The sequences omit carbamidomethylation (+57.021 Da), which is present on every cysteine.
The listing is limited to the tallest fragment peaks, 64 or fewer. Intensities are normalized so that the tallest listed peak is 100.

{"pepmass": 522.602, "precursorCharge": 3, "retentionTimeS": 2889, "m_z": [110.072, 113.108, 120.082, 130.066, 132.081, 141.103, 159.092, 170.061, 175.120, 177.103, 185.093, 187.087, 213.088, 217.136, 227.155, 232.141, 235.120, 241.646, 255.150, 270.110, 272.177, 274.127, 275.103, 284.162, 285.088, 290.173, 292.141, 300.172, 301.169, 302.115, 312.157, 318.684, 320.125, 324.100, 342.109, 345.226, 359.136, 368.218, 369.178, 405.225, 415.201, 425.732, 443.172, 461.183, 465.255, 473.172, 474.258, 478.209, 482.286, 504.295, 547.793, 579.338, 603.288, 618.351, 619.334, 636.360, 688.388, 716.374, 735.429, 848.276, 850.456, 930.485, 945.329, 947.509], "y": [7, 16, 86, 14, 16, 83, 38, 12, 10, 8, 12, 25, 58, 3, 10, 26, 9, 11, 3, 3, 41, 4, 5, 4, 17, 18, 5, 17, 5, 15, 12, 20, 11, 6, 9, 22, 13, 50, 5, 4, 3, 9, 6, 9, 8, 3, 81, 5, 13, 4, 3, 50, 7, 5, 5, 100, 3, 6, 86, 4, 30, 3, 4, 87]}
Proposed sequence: IWDGFPDVGPHIGR (almost certain)
Modified residues: none | Calculated monoisotopic mass: 1564.7787 Da | Intensity explained: 77% | Species: Homo sapiens | Neutral mass: 1564.784 Da | Stretches of unproven order: I1-W2
Peak identities:
175.120 y1+
232.141 y2+
345.226 y3+
482.286 y4+
241.646 y4++
579.338 y5+
290.173 y5++
636.360 y6+
318.684 y6++
735.429 y7+
368.218 y7++
850.456 y8+
425.732 y8++
947.509 y9+
474.258 y9++
547.793 y10++
300.172 b2+
415.201 b3+
465.255 y4-NH3+
619.334 y6-NH3+
930.485 y9-NH3+
272.177 a2+
185.093 int PD-CO
213.088 int PD
235.120 int PH
292.141 int GPH
302.115 int WD
312.157 int PDV
320.125 int DGF
359.136 int WDG
369.178 int PDVG
405.225 int GPHI
603.288 int PDVGPH
110.072 immonium H
120.082 immonium F
159.092 immonium W

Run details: Organism(s): Homo sapiens. Frag. method: HCD.